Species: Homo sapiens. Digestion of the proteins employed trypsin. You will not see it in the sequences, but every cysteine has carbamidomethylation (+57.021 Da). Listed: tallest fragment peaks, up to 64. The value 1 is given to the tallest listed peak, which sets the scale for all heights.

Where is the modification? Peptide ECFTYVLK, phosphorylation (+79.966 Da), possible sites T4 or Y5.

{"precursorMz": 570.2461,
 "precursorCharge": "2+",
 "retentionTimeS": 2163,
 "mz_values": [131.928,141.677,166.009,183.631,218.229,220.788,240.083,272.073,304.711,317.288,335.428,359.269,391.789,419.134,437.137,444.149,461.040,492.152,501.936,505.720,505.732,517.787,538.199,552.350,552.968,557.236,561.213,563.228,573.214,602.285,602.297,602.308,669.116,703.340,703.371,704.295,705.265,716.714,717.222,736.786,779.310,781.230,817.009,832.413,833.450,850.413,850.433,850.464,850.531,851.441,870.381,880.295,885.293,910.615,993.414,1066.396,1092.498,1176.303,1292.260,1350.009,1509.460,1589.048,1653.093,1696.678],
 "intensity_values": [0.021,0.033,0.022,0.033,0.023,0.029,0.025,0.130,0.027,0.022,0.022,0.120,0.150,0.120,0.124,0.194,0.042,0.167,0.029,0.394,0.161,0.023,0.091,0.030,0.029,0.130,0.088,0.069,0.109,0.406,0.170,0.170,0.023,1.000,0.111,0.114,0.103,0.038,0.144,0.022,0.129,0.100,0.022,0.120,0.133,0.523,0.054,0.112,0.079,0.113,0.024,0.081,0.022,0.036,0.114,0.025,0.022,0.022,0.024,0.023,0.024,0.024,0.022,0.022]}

The peptide is ECFTY[Phospho]VLK, with the modification on Y5. Compatible with b4 at 538.199 and y4 at 602.297: Y5. Not compatible: T4.

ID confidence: near certain
Fragment ions:
| m/z | ion |
|---|---|
| 359.27 | y3 +VLK |
| 602.30 | y4 +Y[Phospho] |
| 703.34 | y5 +T |
| 850.41 | y6 +F |
| 505.72 | y7 2+ +C |
| 538.20 | b4 |
| 781.23 | b5 +Y[Phospho] |
| 880.30 | b6 +V |
| 832.41 | y6-H2O |
| 993.41 | y7-NH3 |
| 272.07 | b2-H2O |
| 419.13 | b3-H2O |
| 492.15 | internal FTY[Phospho] |
| 557.24 | internal TY[Phospho]VL |